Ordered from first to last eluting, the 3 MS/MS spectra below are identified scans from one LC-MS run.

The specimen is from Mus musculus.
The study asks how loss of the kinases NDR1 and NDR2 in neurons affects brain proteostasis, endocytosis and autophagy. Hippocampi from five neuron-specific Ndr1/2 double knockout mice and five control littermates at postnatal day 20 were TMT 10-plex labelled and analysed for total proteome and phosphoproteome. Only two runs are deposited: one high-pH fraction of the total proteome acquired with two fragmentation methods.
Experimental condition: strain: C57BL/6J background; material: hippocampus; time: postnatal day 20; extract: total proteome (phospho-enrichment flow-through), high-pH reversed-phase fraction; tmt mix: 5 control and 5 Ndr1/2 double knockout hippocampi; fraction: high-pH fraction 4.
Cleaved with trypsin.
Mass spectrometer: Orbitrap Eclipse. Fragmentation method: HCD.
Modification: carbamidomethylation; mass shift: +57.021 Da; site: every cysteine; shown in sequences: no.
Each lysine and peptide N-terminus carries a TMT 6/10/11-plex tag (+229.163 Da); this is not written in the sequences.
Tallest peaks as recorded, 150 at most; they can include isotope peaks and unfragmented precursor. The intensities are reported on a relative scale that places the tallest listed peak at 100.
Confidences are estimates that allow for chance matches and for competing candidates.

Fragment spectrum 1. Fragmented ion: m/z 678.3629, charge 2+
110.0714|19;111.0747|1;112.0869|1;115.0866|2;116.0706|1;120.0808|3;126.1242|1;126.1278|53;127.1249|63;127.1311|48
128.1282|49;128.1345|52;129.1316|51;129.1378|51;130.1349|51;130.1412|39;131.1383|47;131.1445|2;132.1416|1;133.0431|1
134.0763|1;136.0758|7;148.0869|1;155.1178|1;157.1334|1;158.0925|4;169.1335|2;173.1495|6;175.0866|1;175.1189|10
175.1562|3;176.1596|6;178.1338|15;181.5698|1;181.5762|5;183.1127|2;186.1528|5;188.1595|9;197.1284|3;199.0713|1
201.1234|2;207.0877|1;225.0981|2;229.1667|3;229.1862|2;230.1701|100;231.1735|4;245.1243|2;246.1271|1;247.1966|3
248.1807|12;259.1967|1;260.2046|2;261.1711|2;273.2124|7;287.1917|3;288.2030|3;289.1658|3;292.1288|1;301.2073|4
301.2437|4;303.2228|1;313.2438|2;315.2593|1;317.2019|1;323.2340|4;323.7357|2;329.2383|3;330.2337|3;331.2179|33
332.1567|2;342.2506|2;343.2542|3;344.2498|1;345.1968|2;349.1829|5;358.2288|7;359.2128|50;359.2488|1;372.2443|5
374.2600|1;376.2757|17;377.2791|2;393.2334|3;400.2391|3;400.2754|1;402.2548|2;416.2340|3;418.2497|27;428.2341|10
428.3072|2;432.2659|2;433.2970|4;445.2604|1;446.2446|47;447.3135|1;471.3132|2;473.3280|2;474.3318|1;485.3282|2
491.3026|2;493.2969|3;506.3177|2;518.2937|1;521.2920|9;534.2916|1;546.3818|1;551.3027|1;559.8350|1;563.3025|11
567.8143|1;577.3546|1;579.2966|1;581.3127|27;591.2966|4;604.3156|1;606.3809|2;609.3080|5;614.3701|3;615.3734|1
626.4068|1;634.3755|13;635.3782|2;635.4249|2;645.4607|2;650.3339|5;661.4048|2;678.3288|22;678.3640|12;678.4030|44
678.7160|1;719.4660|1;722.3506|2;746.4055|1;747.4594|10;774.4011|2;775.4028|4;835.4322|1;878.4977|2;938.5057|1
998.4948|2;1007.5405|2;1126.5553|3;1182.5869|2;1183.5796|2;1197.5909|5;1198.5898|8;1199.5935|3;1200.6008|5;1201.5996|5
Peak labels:
mz,ion
175.12,y1
349.18,y3
722.35,y6
835.43,y7
998.49,y8
287.19,b1
358.23,b2
521.29,b3
634.38,b4
747.46,b5
878.50,b6
1007.54,b7
158.09,y1-NH3
245.12,y2-NH3
332.16,y3-NH3
259.20,a1
330.23,a2
493.30,a3
606.38,a4
719.47,a5
678.36,p++
112.09,imm. R-NH3
136.08,imm. Y
230.17,intact tag
126.12,reporter ion
126.13,reporter ion
127.12,reporter ion
127.13,reporter ion
128.13,reporter ion
128.13,reporter ion
129.13,reporter ion
129.14,reporter ion
130.13,reporter ion
130.14,reporter ion
131.14,reporter ion
131.14,reporter ion
132.14,reporter ion 13C
231.17,intact tag 13C
635.38,b4 13C
What it could be:
  GAYLLMESSR (high)
Modifications: only the fixed ones | Calculated mass: 1354.7118 Da | Matched intensity: 55% | Bonds covered: 8 of 9 | Organism: Mus musculus

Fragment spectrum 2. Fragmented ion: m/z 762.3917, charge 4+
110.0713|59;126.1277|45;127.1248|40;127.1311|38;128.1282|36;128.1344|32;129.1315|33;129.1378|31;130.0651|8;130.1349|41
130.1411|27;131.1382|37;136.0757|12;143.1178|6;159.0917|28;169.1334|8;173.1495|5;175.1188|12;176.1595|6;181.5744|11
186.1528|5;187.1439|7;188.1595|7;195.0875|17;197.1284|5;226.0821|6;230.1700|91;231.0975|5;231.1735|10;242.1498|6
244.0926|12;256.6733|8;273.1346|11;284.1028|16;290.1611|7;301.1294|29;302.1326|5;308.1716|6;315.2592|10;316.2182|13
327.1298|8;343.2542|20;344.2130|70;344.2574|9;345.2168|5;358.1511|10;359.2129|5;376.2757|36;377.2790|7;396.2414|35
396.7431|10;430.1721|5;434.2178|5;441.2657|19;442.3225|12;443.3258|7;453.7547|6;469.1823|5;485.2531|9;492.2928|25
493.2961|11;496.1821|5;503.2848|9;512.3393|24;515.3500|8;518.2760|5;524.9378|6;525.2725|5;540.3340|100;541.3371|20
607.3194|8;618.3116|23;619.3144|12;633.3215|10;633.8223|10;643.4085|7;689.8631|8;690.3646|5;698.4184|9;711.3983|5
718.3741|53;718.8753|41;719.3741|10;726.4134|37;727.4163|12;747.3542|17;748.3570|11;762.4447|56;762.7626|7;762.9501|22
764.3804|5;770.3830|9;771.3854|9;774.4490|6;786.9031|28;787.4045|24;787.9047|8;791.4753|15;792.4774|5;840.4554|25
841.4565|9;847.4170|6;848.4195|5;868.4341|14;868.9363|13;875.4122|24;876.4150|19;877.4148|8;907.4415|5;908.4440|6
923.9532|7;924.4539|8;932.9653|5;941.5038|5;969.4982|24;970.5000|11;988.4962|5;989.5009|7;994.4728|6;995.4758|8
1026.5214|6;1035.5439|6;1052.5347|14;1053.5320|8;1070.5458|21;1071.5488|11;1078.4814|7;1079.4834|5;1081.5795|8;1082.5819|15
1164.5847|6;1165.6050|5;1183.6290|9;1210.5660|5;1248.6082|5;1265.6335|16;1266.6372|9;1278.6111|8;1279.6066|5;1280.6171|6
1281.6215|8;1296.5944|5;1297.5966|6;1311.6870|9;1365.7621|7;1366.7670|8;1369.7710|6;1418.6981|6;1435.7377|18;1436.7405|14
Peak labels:
mz,ion
376.28,y1
791.48,y4
396.24,y4++
453.75,y5++
1035.54,y6
518.28,y6++
1164.58,y7
1265.63,y8
633.32,y8++
689.86,y9++
1435.74,y10
718.37,y10++
786.90,y11++
524.94,y11+++
868.43,y12++
344.21,b1
441.27,b2
540.33,b3
726.41,b4
840.46,b5
969.50,b6
1070.55,b7
1183.63,b8
1311.69,b9
515.35,y2-NH3
643.41,y3-NH3
774.45,y4-NH3
1248.61,y8-NH3
923.95,y13-NH3++
1052.53,b7-H2O
316.22,a1
512.34,a3
698.42,a4
941.50,a6
169.13,int. PV-CO
195.09,int. HG
197.13,int. PV
226.08,int. NE-H2O
231.10,int. ET
242.15,int. LQ
244.09,int. NE
273.13,int. WN-CO
301.13,int. WN
308.17,int. HGI
358.15,int. YHG
430.17,int. WNE
110.07,imm. H
136.08,imm. Y
159.09,imm. W
230.17,intact tag
126.13,reporter ion
127.12,reporter ion
127.13,reporter ion
128.13,reporter ion
128.13,reporter ion
129.13,reporter ion
129.14,reporter ion
130.13,reporter ion
130.14,reporter ion
131.14,reporter ion
231.17,intact tag 13C
302.13,int. WN 13C
345.22,b1 13C
377.28,y1 13C
396.74,y4++ 13C
525.27,y11+++ 13C
541.34,b3 13C
633.82,y8++ 13C
690.36,y9++ 13C
718.88,y10++ 13C
719.37,y10++ 13C2
727.42,b4 13C
787.40,y11++ 13C
787.90,y11++ 13C2
792.48,y4 13C
841.46,b5 13C
868.94,y12++ 13C
924.45,y13-NH3++ 13C
970.50,b6 13C
1053.53,b7-H2O 13C
1071.55,b7 13C
1266.64,y8 13C
1436.74,y10 13C
What it could be:
  NPVWNETLQYHGITEEDMQRK (very high)
Modifications: only the fixed ones | Calculated mass: 3045.5384 Da | Matched intensity: 71% | Bonds covered: 18 of 20 | Organism: Mus musculus

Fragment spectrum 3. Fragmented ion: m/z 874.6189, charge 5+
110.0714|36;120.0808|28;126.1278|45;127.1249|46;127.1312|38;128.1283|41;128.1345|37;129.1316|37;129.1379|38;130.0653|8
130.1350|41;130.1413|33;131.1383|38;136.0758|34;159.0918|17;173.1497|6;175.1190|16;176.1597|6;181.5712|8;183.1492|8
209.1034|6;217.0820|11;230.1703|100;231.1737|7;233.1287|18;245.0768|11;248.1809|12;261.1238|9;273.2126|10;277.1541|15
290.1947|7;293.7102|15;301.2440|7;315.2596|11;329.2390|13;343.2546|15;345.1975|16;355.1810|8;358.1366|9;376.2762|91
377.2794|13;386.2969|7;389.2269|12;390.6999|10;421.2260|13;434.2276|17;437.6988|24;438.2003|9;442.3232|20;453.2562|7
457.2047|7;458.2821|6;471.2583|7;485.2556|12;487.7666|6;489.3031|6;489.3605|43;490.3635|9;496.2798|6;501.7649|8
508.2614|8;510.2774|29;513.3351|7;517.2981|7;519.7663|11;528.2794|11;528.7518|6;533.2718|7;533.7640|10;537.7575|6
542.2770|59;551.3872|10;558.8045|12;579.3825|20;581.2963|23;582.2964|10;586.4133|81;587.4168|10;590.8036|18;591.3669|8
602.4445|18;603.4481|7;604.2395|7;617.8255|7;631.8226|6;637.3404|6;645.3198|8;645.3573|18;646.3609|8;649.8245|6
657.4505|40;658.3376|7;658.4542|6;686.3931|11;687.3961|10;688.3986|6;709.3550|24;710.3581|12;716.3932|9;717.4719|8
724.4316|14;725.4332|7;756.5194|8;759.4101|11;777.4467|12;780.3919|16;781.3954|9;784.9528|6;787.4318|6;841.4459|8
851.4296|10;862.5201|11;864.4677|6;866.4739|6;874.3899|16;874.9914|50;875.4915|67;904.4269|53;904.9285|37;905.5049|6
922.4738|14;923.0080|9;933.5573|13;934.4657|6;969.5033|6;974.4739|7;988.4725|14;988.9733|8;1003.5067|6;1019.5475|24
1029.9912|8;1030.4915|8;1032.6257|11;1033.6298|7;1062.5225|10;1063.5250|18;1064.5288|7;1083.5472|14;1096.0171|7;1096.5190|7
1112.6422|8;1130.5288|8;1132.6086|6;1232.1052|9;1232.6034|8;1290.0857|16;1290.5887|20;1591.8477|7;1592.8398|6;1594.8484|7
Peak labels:
mz,ion
376.28,y1
489.36,y2
602.44,y3
717.47,y4
434.23,b2
581.30,b3
709.36,b4
780.39,b5
851.43,b6
517.30,b3-CH4SO
645.36,b4-CH4SO
716.39,b5-CH4SO
787.43,b6-CH4SO
934.47,b7-H2O
1003.51,b8-CH4SO
110.07,imm. H
120.08,imm. F
230.17,intact tag
126.13,reporter ion
127.12,reporter ion
127.13,reporter ion
128.13,reporter ion
128.13,reporter ion
129.13,reporter ion
129.14,reporter ion
130.14,reporter ion
130.14,reporter ion
131.14,reporter ion
231.17,intact tag 13C
377.28,y1 13C
490.36,y2 13C
582.30,b3 13C
603.45,y3 13C
646.36,b4-CH4SO 13C
710.36,b4 13C
781.40,b5 13C
What it could be:
  M(ox)GFQAATDEEAVGFAHCDDLDFEHRQGLQMDILK (high)
Modifications: oxidation on M1 | Calculated mass: 4368.0655 Da | Matched intensity: 38% | Bonds covered: 9 of 33 | Organism: Mus musculus